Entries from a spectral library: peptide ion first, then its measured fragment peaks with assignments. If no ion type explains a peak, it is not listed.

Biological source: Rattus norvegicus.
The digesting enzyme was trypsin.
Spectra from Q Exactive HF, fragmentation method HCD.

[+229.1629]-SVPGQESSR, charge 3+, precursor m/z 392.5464
101.071	206	immonium Q
102.055	113	immonium E
112.087	224	immonium R-NH3
158.092	297	y1-NH3
175.119	999	y1
230.171	581	intact tag
262.152	105	y2
283.140	70	internal PGQ
317.203	404	b1
349.183	233	y3
416.272	684	b2
478.226	212	y4
570.346	135	b4
646.279	154	y6-NH3
663.307	89	y6
Confidence: 0.99

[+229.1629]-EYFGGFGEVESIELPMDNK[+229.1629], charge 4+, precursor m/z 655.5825
102.055	231	immonium E
120.081	999	immonium F
230.171	247	intact tag
376.276	250	y1
417.226	404	y5 2+
490.319	330	y2
522.279	213	b2
605.347	506	y3
726.365	159	b4
736.385	226	y4
783.393	687	b5
833.439	947	y5
930.456	267	b6
987.477	188	b7
1116.525	444	b8
Confidence: 0.99